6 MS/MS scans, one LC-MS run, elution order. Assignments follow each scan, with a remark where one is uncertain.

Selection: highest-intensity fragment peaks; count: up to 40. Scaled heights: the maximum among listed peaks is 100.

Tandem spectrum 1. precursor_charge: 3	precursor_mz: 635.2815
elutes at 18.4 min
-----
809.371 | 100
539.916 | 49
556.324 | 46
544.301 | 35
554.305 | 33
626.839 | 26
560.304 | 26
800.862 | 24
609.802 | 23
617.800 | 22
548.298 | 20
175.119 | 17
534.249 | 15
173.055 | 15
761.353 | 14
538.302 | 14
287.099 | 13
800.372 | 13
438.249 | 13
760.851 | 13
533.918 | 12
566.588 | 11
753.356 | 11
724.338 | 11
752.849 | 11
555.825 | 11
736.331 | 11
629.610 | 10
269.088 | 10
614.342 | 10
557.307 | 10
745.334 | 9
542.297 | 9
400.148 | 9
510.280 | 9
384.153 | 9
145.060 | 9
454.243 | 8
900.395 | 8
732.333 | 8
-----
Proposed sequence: DGNP[Oxidation]GNDGPPGRDGQP[Oxidation]GHK
Assignment confidence: 0.15
Alternative assignments: DGNP[Oxidation]GNDGPP[Oxidation]GRDGQPGHK (0.15); DGNPGNDGPP[Oxidation]GRDGQP[Oxidation]GHK (0.10); something else (0.60)
Peak annotations (top candidate): y4 = 454.243, y12^2 = 609.802, y14^2 = 724.338, y15^2 = 752.849, y16^2 = 809.371, y16^3 = 539.916, b2 = 173.055, b3 = 287.099, b4 = 400.148, y7-H2O = 736.331, y16-H2O^2 = 800.372, y16-NH3^2 = 800.862, b3-H2O = 269.088, a2 = 145.060, prec-NH3^3 = 629.610, internal NDGP = 384.153, y15^2 13C = 753.356

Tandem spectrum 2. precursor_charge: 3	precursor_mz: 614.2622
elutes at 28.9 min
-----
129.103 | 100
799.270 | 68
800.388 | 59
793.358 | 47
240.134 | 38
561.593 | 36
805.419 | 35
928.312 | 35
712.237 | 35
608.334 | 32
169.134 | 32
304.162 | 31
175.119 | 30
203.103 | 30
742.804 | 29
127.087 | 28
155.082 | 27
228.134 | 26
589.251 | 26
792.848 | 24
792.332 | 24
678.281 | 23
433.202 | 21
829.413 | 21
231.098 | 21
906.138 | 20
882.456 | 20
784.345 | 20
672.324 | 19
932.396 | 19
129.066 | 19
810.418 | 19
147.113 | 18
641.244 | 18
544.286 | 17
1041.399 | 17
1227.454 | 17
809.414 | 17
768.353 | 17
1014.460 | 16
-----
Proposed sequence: GAVEKGEELSC[Glutathione]EER
Assignment confidence: 0.85
Alternative assignments: something else (0.15)
Elemental formula: C71H117N21O32S2 | Precursor mass error: +1.8 ppm | Protein match: 14-3-3 protein sigma (SFN, P31947)
Peak annotations: y1 = 175.119, y2 = 304.162, y3 = 433.202, y5 = 928.312, y6 = 1041.399, y10^2 = 742.804, b2 = 129.066, b3 = 228.134, y8-H2O^2 = 641.244

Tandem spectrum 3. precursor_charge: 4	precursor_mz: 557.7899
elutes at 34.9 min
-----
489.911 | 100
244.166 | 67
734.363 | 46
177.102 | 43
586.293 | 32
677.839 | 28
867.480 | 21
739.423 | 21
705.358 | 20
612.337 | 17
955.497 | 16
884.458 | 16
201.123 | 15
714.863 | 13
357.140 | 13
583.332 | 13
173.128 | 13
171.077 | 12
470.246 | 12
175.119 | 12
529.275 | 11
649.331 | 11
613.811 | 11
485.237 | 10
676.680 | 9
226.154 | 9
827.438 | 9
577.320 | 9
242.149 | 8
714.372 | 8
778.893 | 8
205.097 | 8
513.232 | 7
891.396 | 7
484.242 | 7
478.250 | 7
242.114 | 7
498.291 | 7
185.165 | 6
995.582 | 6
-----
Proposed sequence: ISGGNDKQGFPMKQGVLTHGR with an M+1 precursor
Assignment confidence: 0.85
Alternative assignments: something else (0.15)
Elemental formula: C95H155N31O29S | Protein match: Small ribosomal subunit protein eS6 (RPS6, P62753)
Peak annotations: y1 = 175.119, y4 = 470.246, y5 = 583.332, y7 = 739.423, y8 = 867.480, y9 = 995.582, y9^2 = 498.291, y11^2 = 612.337, y20^3 = 705.358, b2 = 201.123, a2 = 173.128

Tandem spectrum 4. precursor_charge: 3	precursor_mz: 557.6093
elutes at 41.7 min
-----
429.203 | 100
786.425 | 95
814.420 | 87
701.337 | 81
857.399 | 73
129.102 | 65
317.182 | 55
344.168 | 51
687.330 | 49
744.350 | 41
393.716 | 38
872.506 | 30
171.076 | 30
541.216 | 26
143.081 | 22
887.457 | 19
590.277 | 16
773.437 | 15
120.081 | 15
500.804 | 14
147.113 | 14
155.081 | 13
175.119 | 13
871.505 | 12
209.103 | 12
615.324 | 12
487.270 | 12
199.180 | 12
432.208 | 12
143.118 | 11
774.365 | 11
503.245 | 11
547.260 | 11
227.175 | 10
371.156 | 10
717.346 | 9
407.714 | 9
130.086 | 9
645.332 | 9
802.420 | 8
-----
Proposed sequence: GERGFPGLP[Oxidation]GPSGEP[Oxidation]GK
Assignment confidence: 0.75
Alternative assignments: something else (0.25)
Peak annotations: y1 = 147.113, y3 = 317.182, y5 = 503.245, y6 = 590.277, y7 = 687.330, y7^2 = 344.168, y8 = 744.350, y9 = 857.399, y9^2 = 429.203, b5 = 547.260, b7 = 701.337, b8 = 814.420, b8^2 = 407.714, y1-H2O = 129.102, y1-NH3 = 130.086, a8 = 786.425, internal P[Oxidation]G-CO = 143.081, internal PG = 155.081, internal P[Oxidation]G = 171.076, internal PSGE = 371.156, F immonium = 120.081

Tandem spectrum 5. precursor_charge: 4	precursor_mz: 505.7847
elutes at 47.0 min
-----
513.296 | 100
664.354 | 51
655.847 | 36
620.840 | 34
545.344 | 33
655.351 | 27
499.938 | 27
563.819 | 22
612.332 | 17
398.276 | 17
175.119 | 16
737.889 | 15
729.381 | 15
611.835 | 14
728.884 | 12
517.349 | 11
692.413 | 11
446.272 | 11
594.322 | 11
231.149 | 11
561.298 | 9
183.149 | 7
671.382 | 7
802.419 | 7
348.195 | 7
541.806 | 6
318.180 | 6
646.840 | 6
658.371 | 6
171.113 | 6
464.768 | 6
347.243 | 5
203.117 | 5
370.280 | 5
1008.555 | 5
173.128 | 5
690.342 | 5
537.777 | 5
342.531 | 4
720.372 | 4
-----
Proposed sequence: KVAVFFSNTPTRASPQLR with an M+1 precursor
Assignment confidence: 0.99
Elemental formula: C91H147N27O25 | Protein match: Collagen alpha-3(VI) chain (COL6A3, P12111)
Peak annotations: y1 = 175.119, y6 = 671.382, y8^2 = 464.768, y9^2 = 513.296, y9^3 = 342.531, y10^2 = 563.819, y11^2 = 620.840, y12^2 = 664.354, y13^2 = 737.889, b4 = 398.276, b5 = 545.344, b6 = 692.413, y9-NH3 = 1008.555, y11-H2O^2 = 611.835, y11-NH3^2 = 612.332, y12-H2O^2 = 655.351, y12-NH3^2 = 655.847, y13-H2O^2 = 728.884, y13-NH3^2 = 729.381, a4 = 370.280, a5 = 517.349, internal VA = 171.113, internal AVF = 318.180

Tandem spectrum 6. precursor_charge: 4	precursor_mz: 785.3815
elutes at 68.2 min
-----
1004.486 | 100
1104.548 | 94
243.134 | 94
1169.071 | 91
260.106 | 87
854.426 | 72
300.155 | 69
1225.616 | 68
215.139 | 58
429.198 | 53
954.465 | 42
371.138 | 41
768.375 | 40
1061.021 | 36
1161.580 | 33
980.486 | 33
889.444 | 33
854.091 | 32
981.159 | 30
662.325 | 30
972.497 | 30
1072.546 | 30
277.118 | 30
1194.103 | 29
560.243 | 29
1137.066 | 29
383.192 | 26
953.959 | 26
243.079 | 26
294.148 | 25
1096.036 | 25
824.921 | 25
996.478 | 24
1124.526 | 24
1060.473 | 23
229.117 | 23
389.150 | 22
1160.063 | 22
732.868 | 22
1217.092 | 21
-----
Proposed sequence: ADLEMQIESLTEELAYLKKNHEEEM[Oxidation]K with an M+1 precursor
Assignment confidence: 0.98
Elemental formula: C134H217N33O49S2 | Protein match: Keratin, type I cytoskeletal 10 (KRT10, P13645)
Peak annotations: y2 = 294.148, y8 = 1060.473, y11^2 = 732.868, y12^2 = 768.375, y13^2 = 824.921, y14^2 = 889.444, y15^2 = 953.959, y16^2 = 1004.486, y17^2 = 1061.021, y18^2 = 1104.548, y19^2 = 1169.071, y20^2 = 1225.616, b3 = 300.155, b4 = 429.198, b5 = 560.243, y2-NH3 = 277.118, y8-CH4SO = 996.478, y18-CH4SO^2 = 1072.546, y18-NH3^2 = 1096.036, y19-CH4SO^2 = 1137.066, y19-H2O^2 = 1160.063, y20-NH3^2 = 1217.092, internal LT = 215.139, internal DL = 229.117, internal LE = 243.134, internal MQ = 260.106, internal EMQ-H2O = 371.138, internal EMQ = 389.150, y15^2 13C = 954.465

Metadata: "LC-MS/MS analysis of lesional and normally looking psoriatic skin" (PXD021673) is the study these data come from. In terms of species, the sample is from Homo sapiens. Label-free proteomics of skin biopsies comparing lesional and normally looking (uninvolved) skin of plaque psoriasis patients with skin of healthy volunteers. Each patient gave a paired lesional and uninvolved biopsy; volunteers gave one biopsy each (5 per group). Differentially expressed proteins were examined for metabolic changes and estrogen-responsive proteins. Punch biopsies homogenised in liquid nitrogen, SDC lysis with TCEP/chloroacetamide, trypsin digestion, SDB-RPS StageTip cleanup; nano-LC on C18 column (55 min gradient), Q Exactive Plus DDA with HCD, label-free MaxQuant quantification. Recorded for this sample: material: healthy skin; clinical group: healthy volunteer. Peptides were produced with trypsin as the protease. Which fragmentation method? HCD.